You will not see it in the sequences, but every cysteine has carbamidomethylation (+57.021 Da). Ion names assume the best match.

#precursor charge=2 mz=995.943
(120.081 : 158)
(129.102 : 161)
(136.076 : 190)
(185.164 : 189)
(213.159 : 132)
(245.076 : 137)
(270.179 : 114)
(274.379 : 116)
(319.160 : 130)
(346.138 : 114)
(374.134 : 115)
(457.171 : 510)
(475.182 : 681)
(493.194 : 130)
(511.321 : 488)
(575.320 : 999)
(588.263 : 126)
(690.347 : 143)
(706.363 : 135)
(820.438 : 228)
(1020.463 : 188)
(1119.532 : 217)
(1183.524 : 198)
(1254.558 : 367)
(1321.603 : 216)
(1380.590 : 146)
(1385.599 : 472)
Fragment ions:
575.32	y5
690.35	y6 +D
1020.46	y9 +TND
1183.52	y10 +Y
1254.56	y11 +A
1385.60	y12 +M
245.08	b2 +ED
493.19	b4 +FT
129.10	y1-H2O
511.32	y5-CH4SO
1119.53	y10-CH4SO
1321.60	y12-CH4SO
374.13	b3-H2O
475.18	b4-H2O
588.26	b5-H2O
120.08	F immonium
136.08	Y immonium
Suggested sequence: EDFTIMAYTNDDPIM(ox)AK
Confidence in the match: 99%
Alternatives: n/a
Chemical formula: C86H131N19O31S2 | Monoisotopic mass: 1989.8700 Da | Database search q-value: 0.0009 | Precursor neutral mass: 1989.871 Da | Stretches of unproven order: E1-D2, F3-T4, T9-D11, P13-K17

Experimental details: Derived from Nautilia sp. PV-1. Cells lysed in Laemmli buffer with sonication and urea, SDS-PAGE gel bands trypsin-digested, peptides desalted on a precolumn and separated on a 75 µm nano column; label-free spectral counting on Q Exactive HF with nanoelectrospray. Sample conditions: strain: PV-1; material: cells; genome: NZ_CP026530. The sample was digested using trypsin. Analysis was carried out on Q Exactive HF.